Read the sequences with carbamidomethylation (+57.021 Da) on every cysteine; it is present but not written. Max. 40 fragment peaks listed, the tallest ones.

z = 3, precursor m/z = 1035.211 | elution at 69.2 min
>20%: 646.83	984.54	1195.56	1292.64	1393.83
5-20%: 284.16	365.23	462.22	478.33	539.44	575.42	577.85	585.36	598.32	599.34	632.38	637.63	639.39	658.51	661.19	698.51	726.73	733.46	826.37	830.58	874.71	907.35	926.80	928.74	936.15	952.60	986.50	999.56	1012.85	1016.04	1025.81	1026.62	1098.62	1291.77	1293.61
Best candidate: NFSGTASTSLLGPPPGLLTPPVATELSQNAR[+10.0083]
Est. probability: 0.90
Other candidates: none
Theoretical neutral mass: 3102.6225 Da
Intensity explained: 56%
Bond coverage: 10 of 30
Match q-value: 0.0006
From protein: Cell cycle and apoptosis regulator protein 2 (CCAR2, Q8N163)
Organism: Homo sapiens
Peak annotations:
| m/z | ion |
|---|---|
| 585.36 | y5 |
| 598.32 | y11^2+ |
| 646.83 | y12^2+ |
| 698.51 | y6 |
| 928.74 | y8 |
| 936.15 | y18^2+ |
| 984.54 | y19^2+ |
| 999.56 | y9 |
| 1098.62 | y10 |
| 1195.56 | y11 |
| 1292.64 | y12 |
| 1293.61 | y12 13C |
| 1393.83 | y13 |

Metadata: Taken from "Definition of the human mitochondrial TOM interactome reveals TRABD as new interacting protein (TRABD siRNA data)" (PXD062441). Material from Homo sapiens was analysed. Protein cleavage by trypsin. The mass spectrometer used was Orbitrap Ascend, with HCD as the fragmentation method. Fragment masses are of low resolution, good to about 0.5 m/z.